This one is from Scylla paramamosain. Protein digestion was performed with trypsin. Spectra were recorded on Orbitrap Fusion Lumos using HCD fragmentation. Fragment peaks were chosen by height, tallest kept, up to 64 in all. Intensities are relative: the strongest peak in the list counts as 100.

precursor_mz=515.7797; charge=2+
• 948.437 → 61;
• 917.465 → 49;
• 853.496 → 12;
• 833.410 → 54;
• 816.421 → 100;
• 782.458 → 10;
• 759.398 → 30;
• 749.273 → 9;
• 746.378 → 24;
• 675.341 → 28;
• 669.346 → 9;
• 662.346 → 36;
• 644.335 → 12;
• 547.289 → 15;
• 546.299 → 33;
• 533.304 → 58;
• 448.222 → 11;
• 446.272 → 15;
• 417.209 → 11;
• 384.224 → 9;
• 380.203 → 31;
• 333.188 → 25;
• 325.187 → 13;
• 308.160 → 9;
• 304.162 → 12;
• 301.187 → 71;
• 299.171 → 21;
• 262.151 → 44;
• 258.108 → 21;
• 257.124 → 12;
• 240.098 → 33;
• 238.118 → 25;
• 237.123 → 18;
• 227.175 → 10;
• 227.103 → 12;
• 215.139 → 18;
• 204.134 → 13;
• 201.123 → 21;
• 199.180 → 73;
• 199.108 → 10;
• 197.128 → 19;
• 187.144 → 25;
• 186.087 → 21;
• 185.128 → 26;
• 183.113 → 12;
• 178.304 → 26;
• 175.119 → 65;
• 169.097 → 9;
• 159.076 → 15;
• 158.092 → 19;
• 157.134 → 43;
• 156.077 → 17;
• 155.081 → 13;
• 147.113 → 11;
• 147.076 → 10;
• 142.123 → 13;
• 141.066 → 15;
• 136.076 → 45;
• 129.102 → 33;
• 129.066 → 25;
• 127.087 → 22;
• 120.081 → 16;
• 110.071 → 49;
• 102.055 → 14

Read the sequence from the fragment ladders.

The 2+ precursor ion, m/z 515.7797, has neutral mass 1029.545 Da.

y series from the C-terminal end, starting value H2O + H+ (19.018):
y1 175.119: +156.101 = R
y2 262.151: +87.032 = S
y3 333.188: +71.037 = A
y4 446.272: +113.084 = L/I
y5 533.304: +87.032 = S
y6 662.346: +129.042 = E
y7 759.398: +97.052 = P
y8 816.421: +57.023 = G
y9 917.465: +101.044 = T
From the last y ion to the intact peptide (MH+): 113.09 = L/I

ITGPESIASR is the matched peptide, and its calculated mass is 1029.545 Da. The ladders do not distinguish L from I.

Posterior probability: 99%
Fragment ions: immonium E (102.055) | y(1)-17 (158.092) | y(1) (175.119) | a(2) (187.144) | b(2)-18 (197.128) | b(2) (215.139) | y(2) (262.151) | y(3) (333.188) | y(7)^2 (380.203) | y(4) (446.272) | y(5) (533.304) | y(6)-18 (644.335) | y(6) (662.346) | y(7) (759.398) | y(8) (816.421) | y(9) (917.465)
Probable co-eluting peptide: IANAIVM(ox)PGK (2+), giving y(1) (147.113) | b(2) (185.128) | y(2) (204.134) | b(3) (299.171) | y(3) (301.187) | y(4) (448.222) | y(5) (547.289)